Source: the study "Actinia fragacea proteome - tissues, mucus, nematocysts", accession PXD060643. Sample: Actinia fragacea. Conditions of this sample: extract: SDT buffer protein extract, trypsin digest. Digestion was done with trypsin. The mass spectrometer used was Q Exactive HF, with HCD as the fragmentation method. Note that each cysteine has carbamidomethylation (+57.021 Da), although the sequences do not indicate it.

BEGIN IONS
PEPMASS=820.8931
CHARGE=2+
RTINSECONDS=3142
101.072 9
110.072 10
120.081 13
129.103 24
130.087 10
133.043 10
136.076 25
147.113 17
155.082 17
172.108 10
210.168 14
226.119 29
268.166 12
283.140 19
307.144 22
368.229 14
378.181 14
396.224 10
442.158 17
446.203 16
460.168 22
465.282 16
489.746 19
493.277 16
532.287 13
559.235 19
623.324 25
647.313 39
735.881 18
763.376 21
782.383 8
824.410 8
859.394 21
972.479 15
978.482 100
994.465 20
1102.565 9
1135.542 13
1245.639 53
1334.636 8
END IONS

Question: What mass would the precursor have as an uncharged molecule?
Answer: Using (m/z − 1.00728) × 2, the mass is 1639.772 Da.

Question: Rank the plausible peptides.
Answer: DFRLDPDLYQACK
Confidence: 0.99
Other candidates: none found

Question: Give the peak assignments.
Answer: 101.072 is imm. Q; 120.081 is imm. F; 129.103 is y1-H2O; 130.087 is y1-NH3; 133.043 is imm. C(cam); 136.076 is imm. Y; 147.113 is y1; 307.144 is y2; 378.181 is y3; 532.287 is b4; 647.313 is b5; 763.376 is y12++; 782.383 is y6; 859.394 is b7; 972.479 is b8; 994.465 is y8; 1135.542 is b9; 1334.636 is b11

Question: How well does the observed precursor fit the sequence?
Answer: The expected m/z is 820.8905, making the error +3.2 ppm.

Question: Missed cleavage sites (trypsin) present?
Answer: The enzyme failed to cut after R3, giving a count of 1.

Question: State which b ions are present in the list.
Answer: b4, b5, b7, b8, b9 and b11.